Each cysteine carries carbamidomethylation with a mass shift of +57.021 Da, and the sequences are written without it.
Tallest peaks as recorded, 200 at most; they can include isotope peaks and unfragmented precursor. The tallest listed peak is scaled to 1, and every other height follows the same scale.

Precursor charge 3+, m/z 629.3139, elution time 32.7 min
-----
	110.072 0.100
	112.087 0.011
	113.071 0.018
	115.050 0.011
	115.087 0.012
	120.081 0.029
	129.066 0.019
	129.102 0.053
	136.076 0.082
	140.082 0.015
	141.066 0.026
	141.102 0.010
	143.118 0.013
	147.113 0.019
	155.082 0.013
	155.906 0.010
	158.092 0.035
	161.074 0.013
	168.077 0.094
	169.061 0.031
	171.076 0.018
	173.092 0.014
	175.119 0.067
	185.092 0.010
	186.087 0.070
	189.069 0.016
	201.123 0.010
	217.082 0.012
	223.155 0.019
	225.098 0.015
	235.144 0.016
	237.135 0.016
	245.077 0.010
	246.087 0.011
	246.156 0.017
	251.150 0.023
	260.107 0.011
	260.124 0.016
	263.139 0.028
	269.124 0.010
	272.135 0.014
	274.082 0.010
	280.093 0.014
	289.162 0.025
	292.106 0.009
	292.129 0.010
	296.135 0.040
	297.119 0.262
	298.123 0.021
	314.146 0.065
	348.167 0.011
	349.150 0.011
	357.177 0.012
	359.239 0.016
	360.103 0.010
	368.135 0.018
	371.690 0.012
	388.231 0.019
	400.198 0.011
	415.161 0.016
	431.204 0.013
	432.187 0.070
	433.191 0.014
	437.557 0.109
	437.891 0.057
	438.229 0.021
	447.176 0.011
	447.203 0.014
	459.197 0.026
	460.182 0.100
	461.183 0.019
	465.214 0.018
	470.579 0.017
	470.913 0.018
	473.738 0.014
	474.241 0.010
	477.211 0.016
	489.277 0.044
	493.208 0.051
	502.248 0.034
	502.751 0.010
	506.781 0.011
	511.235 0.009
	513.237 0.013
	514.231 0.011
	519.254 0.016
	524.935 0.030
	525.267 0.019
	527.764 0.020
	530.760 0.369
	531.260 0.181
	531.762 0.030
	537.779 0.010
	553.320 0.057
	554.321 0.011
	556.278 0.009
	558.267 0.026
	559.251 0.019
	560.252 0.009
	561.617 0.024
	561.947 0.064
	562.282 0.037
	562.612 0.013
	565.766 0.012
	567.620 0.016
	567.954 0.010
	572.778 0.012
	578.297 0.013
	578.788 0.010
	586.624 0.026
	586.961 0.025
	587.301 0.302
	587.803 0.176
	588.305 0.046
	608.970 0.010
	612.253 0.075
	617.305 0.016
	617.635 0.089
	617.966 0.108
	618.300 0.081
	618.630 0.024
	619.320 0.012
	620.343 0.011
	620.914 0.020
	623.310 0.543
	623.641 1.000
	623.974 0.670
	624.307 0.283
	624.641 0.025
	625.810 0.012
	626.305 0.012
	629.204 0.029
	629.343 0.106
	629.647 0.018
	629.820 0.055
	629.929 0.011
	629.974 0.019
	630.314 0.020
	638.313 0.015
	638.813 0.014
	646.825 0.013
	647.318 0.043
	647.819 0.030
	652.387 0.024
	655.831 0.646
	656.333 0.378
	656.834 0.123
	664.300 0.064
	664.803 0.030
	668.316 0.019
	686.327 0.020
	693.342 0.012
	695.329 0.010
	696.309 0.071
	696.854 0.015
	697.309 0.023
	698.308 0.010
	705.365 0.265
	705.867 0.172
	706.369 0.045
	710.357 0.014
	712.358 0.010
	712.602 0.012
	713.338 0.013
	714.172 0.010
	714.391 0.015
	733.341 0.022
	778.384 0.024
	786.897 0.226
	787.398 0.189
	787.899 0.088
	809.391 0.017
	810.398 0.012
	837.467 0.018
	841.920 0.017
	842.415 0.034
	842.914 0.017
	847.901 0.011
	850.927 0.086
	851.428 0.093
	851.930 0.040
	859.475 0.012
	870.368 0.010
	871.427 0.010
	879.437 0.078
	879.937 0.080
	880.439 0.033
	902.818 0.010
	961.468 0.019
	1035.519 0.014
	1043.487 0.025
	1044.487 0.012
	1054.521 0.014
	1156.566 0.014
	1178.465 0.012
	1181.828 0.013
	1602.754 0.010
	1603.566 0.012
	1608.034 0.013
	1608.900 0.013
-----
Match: QGQYVHLGGGRDETVGGR - 0.99
PTMs: none
Molecular formula: C78H124N28O27
Theoretical neutral mass: 1884.9191 Da
Share of listed intensity explained: 77%
Cleavages seen: 14 of 17
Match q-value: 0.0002
Protein: ER membrane protein complex subunit 1 (A0A0F7SGE8)
Protein's organism: Phaffia rhodozyma
Neutral mass: 1884.920 Da
Peak assignments:
mz,ion
175.119,y1
289.162,y3
388.231,y4
489.277,y5
733.341,y7
473.738,y9 2+
502.248,y10 2+
530.760,y11 2+
587.301,y12 2+
655.831,y13 2+
705.365,y14 2+
786.897,y15 2+
524.935,y15 3+
850.927,y16 2+
567.620,y16 3+
879.437,y17 2+
586.624,y17 3+
186.087,b2
314.146,b3
477.211,b4
713.338,b6
272.135,y3-NH3
1043.487,y11-NH3
1156.566,y12-NH3
578.297,y12-H2O 2+
578.788,y12-NH3 2+
646.825,y13-H2O 2+
647.318,y13-NH3 2+
696.854,y14-NH3 2+
778.384,y15-NH3 2+
841.920,y16-H2O 2+
842.415,y16-NH3 2+
168.077,b2-H2O
169.061,b2-NH3
296.135,b3-H2O
297.119,b3-NH3
459.197,b4-H2O
460.182,b4-NH3
558.267,b5-H2O
559.251,b5-NH3
695.329,b6-H2O
696.309,b6-NH3
348.167,b6-H2O 2+
809.391,b7-NH3
625.810,b12-H2O 2+
847.901,b17-NH3 2+
158.092,a2
623.310,parent-H2O 3+
623.641,parent-NH3 3+
115.050,internal GG
201.123,internal TV
217.082,internal DE-CO
223.155,internal HL-CO
235.144,internal YV-CO
237.135,internal VH
245.077,internal DE
251.150,internal HL
263.139,internal YV
292.129,internal QY
349.150,internal GQY
400.198,internal YVH
110.072,immonium H
112.087,immonium R-NH3
136.076,immonium Y
298.123,b3-NH3 isotope
461.183,b4-NH3 isotope
474.241,y9 2+ isotope
502.751,y10 2+ isotope
525.267,y15 3+ isotope
531.260,y11 2+ isotope
531.762,y11 2+ 2nd isotope
560.252,b5-NH3 isotope
567.954,y16 3+ isotope
586.961,y17 3+ isotope
587.803,y12 2+ isotope
588.305,y12 2+ 2nd isotope
623.974,parent-NH3 3+ isotope
624.307,parent-NH3 3+ 2nd isotope
624.641,parent-NH3 3+ 3rd isotope
647.819,y13-NH3 2+ isotope
656.333,y13 2+ isotope
656.834,y13 2+ 2nd isotope
697.309,b6-NH3 isotope
698.308,b6-NH3 2nd isotope
705.867,y14 2+ isotope
706.369,y14 2+ 2nd isotope
787.398,y15 2+ isotope
787.899,y15 2+ 2nd isotope
810.398,b7-NH3 isotope
842.914,y16-NH3 2+ isotope
851.428,y16 2+ isotope
851.930,y16 2+ 2nd isotope
879.937,y17 2+ isotope
880.439,y17 2+ 2nd isotope
1044.487,y11-NH3 isotope

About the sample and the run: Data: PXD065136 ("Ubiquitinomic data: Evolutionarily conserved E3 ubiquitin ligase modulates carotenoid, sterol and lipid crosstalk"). The biological material was derived from Phaffia rhodozyma. Conditions of this sample: strain: CBS 6938; material: cells; time: 12 h culture; extract: K-ε-GG ubiquitin remnant peptide enrichment. The proteins were cleaved with trypsin. Fragmentation by HCD; spectra measured on Q Exactive HF-X.